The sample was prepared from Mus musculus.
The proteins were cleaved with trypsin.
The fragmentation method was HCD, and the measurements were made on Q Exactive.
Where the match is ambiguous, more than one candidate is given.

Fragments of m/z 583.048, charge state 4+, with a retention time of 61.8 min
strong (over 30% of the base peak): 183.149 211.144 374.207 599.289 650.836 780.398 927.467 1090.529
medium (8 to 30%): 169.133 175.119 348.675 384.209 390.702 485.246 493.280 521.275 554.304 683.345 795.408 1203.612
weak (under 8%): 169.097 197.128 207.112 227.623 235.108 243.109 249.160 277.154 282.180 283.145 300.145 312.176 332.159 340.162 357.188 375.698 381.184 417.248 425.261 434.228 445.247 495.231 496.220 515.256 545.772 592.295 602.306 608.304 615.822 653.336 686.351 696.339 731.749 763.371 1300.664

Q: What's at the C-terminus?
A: R = arginine.

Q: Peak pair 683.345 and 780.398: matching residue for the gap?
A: Gap 97.053: proline (P), residue mass 97.053.

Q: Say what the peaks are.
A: y1 = 175.12; y2 = 312.18; y3 = 425.26; y4 = 554.30; y5 = 683.35; y6 = 780.40; y6++ = 390.70; y7 = 927.47; y8 = 1090.53; y8++ = 545.77; y9 = 1203.61; y9++ = 602.31; y10 = 1300.66; y10++ = 650.84; y10+++ = 434.23; y11++ = 686.35; b2 = 357.19; b3 = 485.25; b4 = 599.29; b4++ = 300.15; b5 = 696.34; b5++ = 348.68; b6 = 795.41; b8++ = 515.26; y6-NH3 = 763.37; b2-NH3 = 340.16; internal AP = 169.10; internal PV-CO = 169.13; internal PL-CO = 183.15; internal PV = 197.13; internal YA-CO = 207.11; internal PL = 211.14; internal YA = 235.11; internal QN = 243.11; internal LY-CO = 249.16; internal LY = 277.15; internal APL = 282.18; internal YAP = 332.16; internal PLY = 374.21; internal YAPL = 445.25; internal PLYF = 521.28

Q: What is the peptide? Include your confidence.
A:
1) NK(+114.04)QNPVYAPLYFPEELHR (0.99)

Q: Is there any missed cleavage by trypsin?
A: No.

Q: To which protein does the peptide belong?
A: Heme oxygenase 1 (Hmox1, P14901), residues 68 to 85.

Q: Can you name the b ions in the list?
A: b2, b3, b4, b5, b6 and b8.

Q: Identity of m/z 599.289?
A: m/z 599.289: b4, the first 4 residues (NKQN), charge 1+.